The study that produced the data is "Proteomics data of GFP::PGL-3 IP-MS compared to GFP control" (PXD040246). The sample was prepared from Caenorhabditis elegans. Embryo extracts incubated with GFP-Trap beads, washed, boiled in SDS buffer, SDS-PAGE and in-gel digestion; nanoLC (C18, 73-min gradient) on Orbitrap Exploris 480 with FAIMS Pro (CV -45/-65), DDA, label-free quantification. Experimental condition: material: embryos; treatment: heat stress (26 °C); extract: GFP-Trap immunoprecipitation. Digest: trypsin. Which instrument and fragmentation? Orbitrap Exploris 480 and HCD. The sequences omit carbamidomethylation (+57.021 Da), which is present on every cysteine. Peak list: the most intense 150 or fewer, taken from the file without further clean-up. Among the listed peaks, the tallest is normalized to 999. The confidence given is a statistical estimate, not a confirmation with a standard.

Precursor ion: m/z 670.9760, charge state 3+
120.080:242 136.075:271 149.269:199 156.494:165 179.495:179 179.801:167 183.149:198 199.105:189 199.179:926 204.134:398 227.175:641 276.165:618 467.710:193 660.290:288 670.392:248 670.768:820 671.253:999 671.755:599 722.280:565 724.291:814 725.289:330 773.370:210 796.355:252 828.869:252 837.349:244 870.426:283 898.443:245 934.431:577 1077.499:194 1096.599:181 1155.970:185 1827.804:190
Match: LLEPFSQM(+15.99)DPIGM(+15.99)EDTR
Confidence: 0.90
Not ruled out: n/a
Modifications: oxidation on M8 and oxidation on M13 | Calculated monoisotopic mass: 2009.9074 Da | Precursor error: -0.6 ppm | Share of listed intensity explained: 48% | Bonds covered: 4 of 16 | Precursor neutral mass: 2009.906 Da | Order not fixed by the main ion series: E3-D9, P10-I11, G12-D15, T16-R17
Annotation: F immonium = 120.080, a(2)+ = 199.179, b(2)+ = 227.175, y(2)+ = 276.165, y(8)++ = 467.710, y(6)-CH4SO+ = 660.290, int PFSQM(+15.99)D = 722.280, y(6)+ = 724.291, y(6)+ isotope = 725.289, y(8)-CH4SO+ = 870.426, y(8)+ = 934.431, b(9)+ = 1077.499